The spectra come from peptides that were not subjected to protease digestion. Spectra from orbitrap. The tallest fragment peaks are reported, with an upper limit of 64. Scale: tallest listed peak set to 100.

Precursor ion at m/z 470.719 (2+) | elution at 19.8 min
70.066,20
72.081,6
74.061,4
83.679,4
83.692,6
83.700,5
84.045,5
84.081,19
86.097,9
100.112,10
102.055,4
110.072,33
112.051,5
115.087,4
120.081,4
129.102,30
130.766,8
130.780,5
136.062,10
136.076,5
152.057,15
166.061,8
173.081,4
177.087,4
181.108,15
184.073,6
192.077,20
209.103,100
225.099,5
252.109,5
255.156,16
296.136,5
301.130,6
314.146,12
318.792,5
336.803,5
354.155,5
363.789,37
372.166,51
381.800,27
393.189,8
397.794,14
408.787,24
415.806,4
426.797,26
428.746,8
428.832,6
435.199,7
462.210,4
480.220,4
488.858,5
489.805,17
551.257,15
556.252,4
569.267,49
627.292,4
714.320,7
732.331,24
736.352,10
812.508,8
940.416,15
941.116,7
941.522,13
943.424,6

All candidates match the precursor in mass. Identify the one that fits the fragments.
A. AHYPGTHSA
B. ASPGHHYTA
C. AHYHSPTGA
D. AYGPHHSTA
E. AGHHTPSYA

The answer is A. The number of matched b and y ions is 8 for A, 1 for B, 5 for C, 1 for D and 1 for E.

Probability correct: 0.99
Ions assigned: 70.066 imm. P, 74.061 imm. T, 110.072 imm. H, 136.076 imm. Y, 177.087 y2, 181.108 a2, 209.103 b2, 225.099 int(HS), 296.136 y3-H2O, 301.130 int(HY), 314.146 y3, 354.155 b3-H2O, 372.166 b3, 393.189 int(PGTH), 435.199 y8(2+), 480.220 int(PGTHS), 551.257 y6-H2O, 569.267 y6, 627.292 b6, 714.320 y7-H2O, 732.331 y7